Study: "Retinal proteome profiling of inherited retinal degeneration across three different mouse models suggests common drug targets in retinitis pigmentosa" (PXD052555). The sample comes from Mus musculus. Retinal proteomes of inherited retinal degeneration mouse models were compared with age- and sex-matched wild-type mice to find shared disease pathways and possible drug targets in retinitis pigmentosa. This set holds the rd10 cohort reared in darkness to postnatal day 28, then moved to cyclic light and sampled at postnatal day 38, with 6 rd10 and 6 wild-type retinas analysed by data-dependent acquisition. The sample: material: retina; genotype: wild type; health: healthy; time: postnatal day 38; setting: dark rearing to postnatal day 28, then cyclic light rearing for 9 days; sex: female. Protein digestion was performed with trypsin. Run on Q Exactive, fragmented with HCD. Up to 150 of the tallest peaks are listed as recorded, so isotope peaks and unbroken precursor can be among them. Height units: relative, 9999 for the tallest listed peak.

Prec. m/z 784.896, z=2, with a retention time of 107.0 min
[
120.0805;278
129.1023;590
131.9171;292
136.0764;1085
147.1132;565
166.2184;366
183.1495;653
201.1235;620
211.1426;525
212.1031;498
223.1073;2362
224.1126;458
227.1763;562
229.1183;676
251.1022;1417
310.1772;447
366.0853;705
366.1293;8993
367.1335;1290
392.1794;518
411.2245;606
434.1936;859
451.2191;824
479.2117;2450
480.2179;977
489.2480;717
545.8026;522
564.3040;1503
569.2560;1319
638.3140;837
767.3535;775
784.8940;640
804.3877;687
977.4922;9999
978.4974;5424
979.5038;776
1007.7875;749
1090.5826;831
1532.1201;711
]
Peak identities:
129.1023,y1-H2O
136.0764,imm(Y)
147.1132,y1
183.1495,int. LP-CO
201.1235,int. DL-CO
211.1426,int. LP
223.1073,a2
224.1126,a2 13C
227.1763,int. LL
229.1183,int. DL
251.1022,b2
310.1772,y2
366.1293,b3
367.1335,b3 13C
392.1794,int. YDL
451.2191,a4
479.2117,b4
480.2179,b4 13C
489.2480,y8++
545.8026,y9++
569.2560,int. PIEND
638.3140,y5
767.3535,y6
784.8940,prec++
977.4922,y8
978.4974,y8 13C
979.5038,y8 13C2
1090.5826,y9
Candidate peptides:
1. SYDLLPIENDVYK, secure, 99%
Modified residues: none
Elemental formula: C72H109N15O24
Share of listed intensity explained: 87%
Bonds covered: 8 of 12
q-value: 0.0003
Protein: Syntaxin-binding protein 1 (Stxbp1, O08599)
Species: Mus musculus